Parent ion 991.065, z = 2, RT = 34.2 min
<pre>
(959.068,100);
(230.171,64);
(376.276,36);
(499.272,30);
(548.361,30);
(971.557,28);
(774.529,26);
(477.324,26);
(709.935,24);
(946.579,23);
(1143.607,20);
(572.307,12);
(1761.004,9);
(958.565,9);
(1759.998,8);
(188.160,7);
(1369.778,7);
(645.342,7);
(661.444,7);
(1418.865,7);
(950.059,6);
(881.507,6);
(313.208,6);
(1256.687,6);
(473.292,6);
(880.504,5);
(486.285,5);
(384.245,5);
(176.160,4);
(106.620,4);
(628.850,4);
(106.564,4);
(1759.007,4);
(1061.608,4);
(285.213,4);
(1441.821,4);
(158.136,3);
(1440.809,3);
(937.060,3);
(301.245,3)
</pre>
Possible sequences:
- [TMT6plex]-M[Oxidation]ADK[TMT6plex]DGDLIATK[TMT6plex], probability 99%
Modified residues: a TMT 6/10/11-plex tag on the N-terminus, oxidation on M1, a TMT 6/10/11-plex tag on K4 and a TMT 6/10/11-plex tag on K12
Chemical formula: C77[13C]12H152N17[15N]3O27S
From protein: Calumenin (Calu, O35887)
Species: Mus musculus
Measured neutral mass: 1980.115 Da
Residues whose order the peaks leave open: M1-D3, G6-D7
Marked peaks:
- cleaved tag, 230.17
- y1, 376.28
- b2-CH4SO, 384.25
- y2, 477.32
- b3-CH4SO, 499.27
- y3, 548.36
- int DK[TMT6plex]DG, 645.34
- y4, 661.44
- y9^2, 709.94
- y5, 774.53
- y7, 946.58
- precursor-CH4SO^2, 959.07
- b5-CH4SO, 971.56
- y8, 1061.61
- b7-CH4SO, 1143.61
- b8-CH4SO, 1256.69
- b9-CH4SO, 1369.78
- y9, 1418.87
- b10-CH4SO, 1440.81
- b10-CH4SO 13C, 1441.82

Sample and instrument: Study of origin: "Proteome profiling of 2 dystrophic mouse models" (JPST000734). This one is from Mus musculus. The sample: strain: C57BL/6 background; material: tibialis anterior muscle; health: mixed: healthy and Duchenne muscular dystrophy models; time: 16 weeks of age; multiplexed genotypes: wild type, mdx, mdx52 (3 mice each); fraction: IEF fraction 45. Digestion: trypsin. The fragmentation method was HCD, and the measurements were made on Q Exactive.